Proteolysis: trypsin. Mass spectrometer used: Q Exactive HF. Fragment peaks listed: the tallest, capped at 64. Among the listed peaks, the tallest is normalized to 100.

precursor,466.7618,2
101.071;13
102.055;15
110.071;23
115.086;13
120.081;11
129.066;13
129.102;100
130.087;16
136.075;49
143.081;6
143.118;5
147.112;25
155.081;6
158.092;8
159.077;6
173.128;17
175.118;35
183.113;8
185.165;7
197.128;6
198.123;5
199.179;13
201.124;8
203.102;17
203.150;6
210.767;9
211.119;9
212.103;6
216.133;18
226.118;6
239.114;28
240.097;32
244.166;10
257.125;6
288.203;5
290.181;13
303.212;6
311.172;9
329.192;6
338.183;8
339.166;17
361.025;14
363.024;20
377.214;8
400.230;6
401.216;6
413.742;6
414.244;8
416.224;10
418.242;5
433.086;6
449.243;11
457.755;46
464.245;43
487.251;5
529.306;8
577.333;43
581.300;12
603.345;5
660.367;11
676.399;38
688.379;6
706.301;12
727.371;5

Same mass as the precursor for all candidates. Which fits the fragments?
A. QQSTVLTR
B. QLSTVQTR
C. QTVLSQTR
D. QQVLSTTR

D, which is QQVLSTTR. Matches among the b and y ions: 3 for A, 2 for B, 2 for C and 6 for D.

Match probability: 99%
Fragment assignments: 101.071 a1, 158.092 y1-NH3, 175.118 y1, 239.114 b2-H2O, 240.097 b2-NH3, 257.125 b2, 338.183 b3-H2O, 339.166 b3-NH3, 377.214 y3, 457.755 precursor-H2O++, 464.245 y4, 577.333 y5, 676.399 y6